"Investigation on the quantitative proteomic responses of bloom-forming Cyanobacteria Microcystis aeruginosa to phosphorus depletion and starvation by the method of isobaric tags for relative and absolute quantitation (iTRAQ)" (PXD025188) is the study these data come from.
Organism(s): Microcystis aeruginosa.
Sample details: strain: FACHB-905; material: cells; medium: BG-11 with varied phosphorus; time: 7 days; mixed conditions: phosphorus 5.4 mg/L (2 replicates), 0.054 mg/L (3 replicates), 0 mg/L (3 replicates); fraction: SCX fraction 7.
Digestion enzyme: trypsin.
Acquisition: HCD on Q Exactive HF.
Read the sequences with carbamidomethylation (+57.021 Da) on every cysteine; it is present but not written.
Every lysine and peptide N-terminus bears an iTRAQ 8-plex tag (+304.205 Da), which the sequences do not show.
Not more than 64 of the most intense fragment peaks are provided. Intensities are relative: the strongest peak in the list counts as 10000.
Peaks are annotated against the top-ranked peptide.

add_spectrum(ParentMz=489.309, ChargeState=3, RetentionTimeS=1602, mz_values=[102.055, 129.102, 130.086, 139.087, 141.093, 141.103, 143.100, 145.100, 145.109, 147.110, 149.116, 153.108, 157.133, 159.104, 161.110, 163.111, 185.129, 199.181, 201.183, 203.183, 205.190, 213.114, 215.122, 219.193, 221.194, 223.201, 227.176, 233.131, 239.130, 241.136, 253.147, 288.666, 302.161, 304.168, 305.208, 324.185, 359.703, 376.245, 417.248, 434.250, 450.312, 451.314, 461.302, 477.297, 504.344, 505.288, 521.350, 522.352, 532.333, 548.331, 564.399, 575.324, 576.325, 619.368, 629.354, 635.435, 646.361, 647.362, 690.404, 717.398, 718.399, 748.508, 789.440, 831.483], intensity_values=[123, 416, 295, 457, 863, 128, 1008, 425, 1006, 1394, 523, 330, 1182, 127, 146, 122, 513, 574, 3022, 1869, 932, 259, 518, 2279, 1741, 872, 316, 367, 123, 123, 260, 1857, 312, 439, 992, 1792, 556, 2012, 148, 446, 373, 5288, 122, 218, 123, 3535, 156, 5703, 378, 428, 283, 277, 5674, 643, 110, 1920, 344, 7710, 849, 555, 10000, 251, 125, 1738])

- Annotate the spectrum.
  718.399: b5
647.362: b4
522.352: y2
576.325: b3
451.314: y1
505.288: b2
376.245: b1
635.435: y3
831.483: b6
157.133: int(AI-CO)
690.404: a5
619.368: a4
199.181: int(IL-CO)
185.129: int(AI)
548.331: a3
227.176: int(IL)
477.297: a2
102.055: imm(E)
504.344: y2-H2O
629.354: b4-H2O

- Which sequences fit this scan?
  AEAAAILAK, 99%

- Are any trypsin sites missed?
  None were missed.

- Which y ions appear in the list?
  y1, y2 and y3.

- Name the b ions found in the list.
  b1, b2, b3, b4, b5 and b6.